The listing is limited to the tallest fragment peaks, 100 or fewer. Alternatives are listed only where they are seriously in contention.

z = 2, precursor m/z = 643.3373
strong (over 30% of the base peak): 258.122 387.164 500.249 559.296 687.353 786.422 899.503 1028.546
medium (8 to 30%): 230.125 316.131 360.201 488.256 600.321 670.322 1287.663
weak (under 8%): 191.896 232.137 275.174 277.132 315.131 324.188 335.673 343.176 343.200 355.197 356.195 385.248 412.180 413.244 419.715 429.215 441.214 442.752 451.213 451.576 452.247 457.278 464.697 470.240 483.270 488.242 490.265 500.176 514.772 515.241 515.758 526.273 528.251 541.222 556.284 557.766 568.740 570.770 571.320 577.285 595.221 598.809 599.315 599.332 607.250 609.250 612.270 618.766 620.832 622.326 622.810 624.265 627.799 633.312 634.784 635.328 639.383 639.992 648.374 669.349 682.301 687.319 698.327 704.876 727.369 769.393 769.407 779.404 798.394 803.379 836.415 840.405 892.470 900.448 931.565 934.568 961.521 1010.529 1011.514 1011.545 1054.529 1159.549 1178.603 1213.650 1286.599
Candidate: AWELVQAQQGR (99%)
Modified residues: none
Elemental formula: C56H88N18O17
Precursor mass error: +2.0 ppm
Matched intensity: 67%
Backbone bonds with an ion: 8 of 10
Protein: site-specific DNA-methyltransferase (adenine-specific) (CCNA_00869, A0A0H3C6H9)
Protein positions: 567-577
Protein's organism: Caulobacter vibrioides
Residues whose order the peaks leave open: A1-W2, G10-R11
Peak labels: 687.353 [y6], 786.422 [y7], 1028.546 [y9], 387.164 [b3], 258.122 [b2], 559.296 [y5], 899.503 [y8], 500.249 [b4], 488.256 [y4], 360.201 [y3], 230.125 [a2], 670.322 [y6-17], 1054.529 [b9], 429.215 [int WEL], 599.315 [b5], 598.809 [y10-18(2+)], 571.320 [a5], 1011.514 [y9-17], 343.176 [y3-17], 232.137 [y2], 514.772 [y9(2+)], 769.393 [y7-17], 727.369 [b6], 1010.529 [y9-18]

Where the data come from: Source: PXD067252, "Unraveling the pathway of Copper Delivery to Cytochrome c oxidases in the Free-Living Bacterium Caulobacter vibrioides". Sample: Caulobacter vibrioides NA1000. Sample conditions: strain: NA1000; material: whole cells. The digestion used trypsin. Data acquired on timsTOF Pro.